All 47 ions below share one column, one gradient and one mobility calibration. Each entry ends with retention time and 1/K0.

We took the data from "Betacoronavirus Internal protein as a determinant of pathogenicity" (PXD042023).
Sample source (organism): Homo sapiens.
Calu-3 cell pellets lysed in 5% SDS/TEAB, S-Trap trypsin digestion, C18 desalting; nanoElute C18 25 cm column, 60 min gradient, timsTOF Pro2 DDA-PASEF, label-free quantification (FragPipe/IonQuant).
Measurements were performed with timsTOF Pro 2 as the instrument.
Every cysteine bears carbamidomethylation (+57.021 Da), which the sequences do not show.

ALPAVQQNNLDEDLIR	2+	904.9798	40.0	1.125
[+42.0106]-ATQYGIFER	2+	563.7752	40.9	0.877
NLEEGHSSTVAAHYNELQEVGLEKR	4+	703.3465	29.1	0.950
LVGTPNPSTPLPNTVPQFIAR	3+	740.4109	45.1	0.930
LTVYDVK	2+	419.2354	24.3	0.762
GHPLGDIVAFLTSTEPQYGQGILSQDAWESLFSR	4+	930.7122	58.4	0.975
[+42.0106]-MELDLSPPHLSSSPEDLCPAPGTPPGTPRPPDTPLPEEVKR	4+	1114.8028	46.2	1.087
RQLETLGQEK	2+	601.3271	12.7	0.916
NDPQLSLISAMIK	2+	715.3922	47.8	1.002
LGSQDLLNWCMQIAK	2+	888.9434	47.4	1.104
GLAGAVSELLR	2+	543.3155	43.3	0.885
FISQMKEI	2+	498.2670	34.0	0.847
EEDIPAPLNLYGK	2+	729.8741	41.6	1.003
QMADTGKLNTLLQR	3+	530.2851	31.8	0.849
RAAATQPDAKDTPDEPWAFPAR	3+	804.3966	30.6	0.966
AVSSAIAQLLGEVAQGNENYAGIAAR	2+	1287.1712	53.4	1.400
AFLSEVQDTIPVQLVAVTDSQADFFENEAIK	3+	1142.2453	56.6	1.136
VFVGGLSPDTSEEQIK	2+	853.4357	36.5	1.108
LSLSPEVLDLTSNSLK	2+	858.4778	47.7	1.138
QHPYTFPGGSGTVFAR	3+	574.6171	32.4	0.847
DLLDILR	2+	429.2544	48.5	0.790
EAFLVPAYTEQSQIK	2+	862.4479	40.0	1.127
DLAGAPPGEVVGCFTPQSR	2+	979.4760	40.3	1.150
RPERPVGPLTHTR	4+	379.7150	10.7	0.746
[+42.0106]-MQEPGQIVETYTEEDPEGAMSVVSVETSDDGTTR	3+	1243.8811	52.4	1.183
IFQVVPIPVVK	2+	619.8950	46.6	0.946
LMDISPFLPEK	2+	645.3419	45.5	0.950
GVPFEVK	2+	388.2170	25.8	0.768
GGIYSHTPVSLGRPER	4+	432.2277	22.9	0.797
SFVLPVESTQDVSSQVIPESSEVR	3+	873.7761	45.9	0.994
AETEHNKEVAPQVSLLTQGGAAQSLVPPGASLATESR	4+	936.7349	42.2	0.955
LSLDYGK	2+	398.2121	20.3	0.739
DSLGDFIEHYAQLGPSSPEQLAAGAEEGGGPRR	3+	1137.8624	49.9	1.248
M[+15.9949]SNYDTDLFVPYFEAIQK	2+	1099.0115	51.4	1.227
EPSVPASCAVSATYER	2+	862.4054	28.7	1.075
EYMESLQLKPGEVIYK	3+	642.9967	38.9	0.878
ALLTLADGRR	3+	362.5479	24.2	0.736
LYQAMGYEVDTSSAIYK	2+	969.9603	39.0	1.177
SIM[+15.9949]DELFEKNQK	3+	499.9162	25.9	0.772
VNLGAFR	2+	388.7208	26.4	0.761
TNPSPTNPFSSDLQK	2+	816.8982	31.9	1.046
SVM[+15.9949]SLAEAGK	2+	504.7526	16.8	0.811
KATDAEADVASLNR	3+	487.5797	20.1	0.806
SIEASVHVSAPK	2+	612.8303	21.2	0.945
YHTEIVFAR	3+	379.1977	24.5	0.742
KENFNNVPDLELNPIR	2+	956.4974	39.3	1.140
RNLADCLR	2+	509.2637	16.7	0.836